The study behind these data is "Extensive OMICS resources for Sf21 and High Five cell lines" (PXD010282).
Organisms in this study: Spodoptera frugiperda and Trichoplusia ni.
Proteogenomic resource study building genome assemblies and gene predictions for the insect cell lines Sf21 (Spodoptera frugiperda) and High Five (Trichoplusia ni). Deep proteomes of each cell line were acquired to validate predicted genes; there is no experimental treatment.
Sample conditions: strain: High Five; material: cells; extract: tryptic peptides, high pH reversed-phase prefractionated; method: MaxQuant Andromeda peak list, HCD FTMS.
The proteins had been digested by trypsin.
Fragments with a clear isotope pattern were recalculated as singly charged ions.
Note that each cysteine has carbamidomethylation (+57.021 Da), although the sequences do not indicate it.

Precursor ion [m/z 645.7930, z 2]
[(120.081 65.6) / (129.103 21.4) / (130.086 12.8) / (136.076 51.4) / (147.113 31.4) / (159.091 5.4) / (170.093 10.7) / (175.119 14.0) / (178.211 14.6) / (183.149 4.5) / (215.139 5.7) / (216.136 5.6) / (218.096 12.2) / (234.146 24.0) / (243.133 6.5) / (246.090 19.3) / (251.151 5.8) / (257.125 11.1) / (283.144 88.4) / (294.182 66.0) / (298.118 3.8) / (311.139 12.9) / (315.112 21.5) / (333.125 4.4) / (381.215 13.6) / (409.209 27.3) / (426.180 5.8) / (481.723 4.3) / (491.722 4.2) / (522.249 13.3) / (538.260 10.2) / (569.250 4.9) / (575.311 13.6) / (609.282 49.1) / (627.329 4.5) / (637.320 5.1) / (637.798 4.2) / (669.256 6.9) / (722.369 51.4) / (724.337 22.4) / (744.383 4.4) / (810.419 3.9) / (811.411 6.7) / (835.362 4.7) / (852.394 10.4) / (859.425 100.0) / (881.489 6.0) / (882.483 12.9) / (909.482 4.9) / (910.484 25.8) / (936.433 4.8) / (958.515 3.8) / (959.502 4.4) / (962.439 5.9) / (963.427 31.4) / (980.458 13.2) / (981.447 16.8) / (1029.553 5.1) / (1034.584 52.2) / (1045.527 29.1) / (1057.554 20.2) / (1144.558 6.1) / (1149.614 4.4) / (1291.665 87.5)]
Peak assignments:
imm(F): 120.081
y1-18: 129.103
y1-17: 130.086
imm(Y): 136.076
y1: 147.113
imm(W): 159.091
a2: 283.144
y2: 294.182
b2: 311.139
y3: 409.209
y7-18^2+: 481.723
y4: 538.260
y5: 724.337
y6-17: 835.362
y6: 852.394
y7-18: 962.439
y7-17: 963.427
y7: 980.458
Top hit: FYQQWEN[+0.9840]FK, 99%
Modified residues: deamidation on N7 | Molecular formula: C63H79N13O17 | Mass error: -0.2 ppm | Cleavages seen: 7 of 8 | Organism: Trichoplusia ni | Neutral mass: 1289.571 Da